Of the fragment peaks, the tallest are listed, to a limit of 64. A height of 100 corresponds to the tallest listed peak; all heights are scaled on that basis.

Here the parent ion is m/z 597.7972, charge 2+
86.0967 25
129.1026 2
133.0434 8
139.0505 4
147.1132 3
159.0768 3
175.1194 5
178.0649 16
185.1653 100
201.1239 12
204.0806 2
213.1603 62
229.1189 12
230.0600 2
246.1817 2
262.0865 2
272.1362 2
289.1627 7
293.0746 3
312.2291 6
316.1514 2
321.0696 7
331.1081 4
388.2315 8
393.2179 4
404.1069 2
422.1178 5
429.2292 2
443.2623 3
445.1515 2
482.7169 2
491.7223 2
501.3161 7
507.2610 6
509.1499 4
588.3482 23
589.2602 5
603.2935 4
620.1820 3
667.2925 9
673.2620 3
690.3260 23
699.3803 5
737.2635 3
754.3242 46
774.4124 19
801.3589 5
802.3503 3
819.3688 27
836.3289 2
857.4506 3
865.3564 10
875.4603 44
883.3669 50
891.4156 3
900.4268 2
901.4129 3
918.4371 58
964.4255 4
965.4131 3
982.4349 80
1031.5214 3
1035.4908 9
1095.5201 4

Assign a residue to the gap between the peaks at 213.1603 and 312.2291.
Delta = 99.0688; match: valine (V) (residue mass 99.0684).

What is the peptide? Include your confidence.
VIVESC[+57.0215]NM[+15.9949]VK
Probability correct: 0.99

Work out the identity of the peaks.
185.1653  a2
982.4349  y8
213.1603  b2
918.4371  y8-64
883.3669  y7
754.3242  y6
819.3688  y7-64
86.0967  L/I immonium
690.3260  y6-64
201.1239  VE-28 internal
229.1189  VE internal
865.3564  y7-18
667.2925  y5
133.0434  C(cam) immonium
507.2610  y4
312.2291  b3
422.1178  C[+57.0215]NM[+15.9949] internal
603.2935  y5-64
1095.5201  y9
393.2179  y3
509.1499  SC[+57.0215]NM[+15.9949] internal
964.4255  y8-18
147.1132  y1
1031.5214  y9-64
965.4131  y8-17
443.2623  y4-64
491.7223  y8(2+)
129.1026  y1-18
316.1514  VES internal
262.0865  NM[+15.9949] internal
482.7169  y8-18(2+)
429.2292  IVES internal
246.1817  y2

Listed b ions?
b2 and b3.

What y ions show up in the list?
y1, y2, y3, y4, y5, y6, y7, y8 and y9.